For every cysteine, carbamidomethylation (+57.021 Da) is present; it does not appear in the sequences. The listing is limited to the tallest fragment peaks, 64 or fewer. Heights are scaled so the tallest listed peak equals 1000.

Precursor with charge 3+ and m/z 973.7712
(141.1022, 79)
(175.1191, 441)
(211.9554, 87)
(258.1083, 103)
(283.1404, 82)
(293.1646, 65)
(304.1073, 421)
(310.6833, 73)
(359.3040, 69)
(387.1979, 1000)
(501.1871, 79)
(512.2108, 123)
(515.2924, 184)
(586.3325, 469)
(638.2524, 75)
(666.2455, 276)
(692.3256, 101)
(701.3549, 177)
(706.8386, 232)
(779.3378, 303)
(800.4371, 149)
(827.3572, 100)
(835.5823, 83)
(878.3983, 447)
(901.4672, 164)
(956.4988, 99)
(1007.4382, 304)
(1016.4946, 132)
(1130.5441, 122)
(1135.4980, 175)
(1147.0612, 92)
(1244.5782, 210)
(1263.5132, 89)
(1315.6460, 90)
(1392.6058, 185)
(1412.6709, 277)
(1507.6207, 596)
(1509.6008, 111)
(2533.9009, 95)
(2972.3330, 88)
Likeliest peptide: (ac)-ADDQGHIVEQGAEDPANNDTVDAKPDR (very strong, 99%)
Modifications: acetylation on the N-terminus | Calculated monoisotopic mass: 2918.2915 Da | Intensity explained: 78% | Cleavages seen: 18 of 26 | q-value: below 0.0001 | Taxon: Bos taurus | Observed mass: 2918.292 Da
Fragment ions:
(141.1022, 79) <none>
(175.1191, 441) <y1>
(211.9554, 87) <none>
(258.1083, 103) <internal EQ>
(283.1404, 82) <internal PAN>
(293.1646, 65) <none>
(304.1073, 421) <none>
(310.6833, 73) <none>
(359.3040, 69) <none>
(387.1979, 1000) <y3>
(501.1871, 79) <none>
(512.2108, 123) <internal PANND>
(515.2924, 184) <y4>
(586.3325, 469) <y5>
(638.2524, 75) <a6>
(666.2455, 276) <b6>
(692.3256, 101) <none>
(701.3549, 177) <y6>
(706.8386, 232) <y13(2+)>
(779.3378, 303) <b7>
(800.4371, 149) <y7>
(827.3572, 100) <none>
(835.5823, 83) <none>
(878.3983, 447) <b8>
(901.4672, 164) <y8>
(956.4988, 99) <none>
(1007.4382, 304) <b9>
(1016.4946, 132) <y9>
(1130.5441, 122) <y10>
(1135.4980, 175) <b10>
(1147.0612, 92) <none>
(1244.5782, 210) <y11>
(1263.5132, 89) <none>
(1315.6460, 90) <y12>
(1392.6058, 185) <b13>
(1412.6709, 277) <y13>
(1507.6207, 596) <b14>
(1509.6008, 111) <none>
(2533.9009, 95) <none>
(2972.3330, 88) <none>

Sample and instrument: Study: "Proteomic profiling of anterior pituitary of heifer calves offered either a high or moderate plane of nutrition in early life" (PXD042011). Organism: Bos taurus. Conditions of this sample: material: anterior pituitary; treatment: high plane of nutrition; time: 21 weeks of age. Enzyme: trypsin. Measured on Q Exactive HF (HCD).